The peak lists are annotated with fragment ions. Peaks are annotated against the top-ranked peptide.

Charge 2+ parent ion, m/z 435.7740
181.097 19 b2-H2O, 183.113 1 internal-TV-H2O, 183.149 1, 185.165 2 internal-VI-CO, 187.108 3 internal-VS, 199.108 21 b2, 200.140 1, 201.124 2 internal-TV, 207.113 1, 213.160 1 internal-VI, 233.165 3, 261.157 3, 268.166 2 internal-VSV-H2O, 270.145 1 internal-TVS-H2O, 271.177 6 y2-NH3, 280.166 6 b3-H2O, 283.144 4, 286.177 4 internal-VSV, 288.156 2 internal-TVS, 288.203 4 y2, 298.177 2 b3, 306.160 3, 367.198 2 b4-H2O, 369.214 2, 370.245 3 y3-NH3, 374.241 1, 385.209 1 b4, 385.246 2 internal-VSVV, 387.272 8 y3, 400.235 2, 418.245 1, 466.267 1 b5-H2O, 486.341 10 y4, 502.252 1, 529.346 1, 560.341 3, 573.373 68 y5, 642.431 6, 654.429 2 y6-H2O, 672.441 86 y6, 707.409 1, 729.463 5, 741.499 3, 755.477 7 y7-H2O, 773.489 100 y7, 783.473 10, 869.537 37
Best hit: PTVSVVIR
Assignment confidence: secure
Theoretical neutral mass: 869.5335 Da
Precursor error: -0.0 ppm
Explained intensity: 80%
Bond coverage: 6 of 7
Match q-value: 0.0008
Species: Saccharomyces cerevisiae
Order not fixed by the main ion series: I7-R8

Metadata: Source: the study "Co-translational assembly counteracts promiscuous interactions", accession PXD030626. Taxonomy: Saccharomyces cerevisiae. Sample details: material: affinity pull-down eluate. Proteins were subjected to digestion with trypsin. Acquired on Orbitrap Fusion Lumos. Fragments with a clear isotope pattern were recalculated as singly charged ions.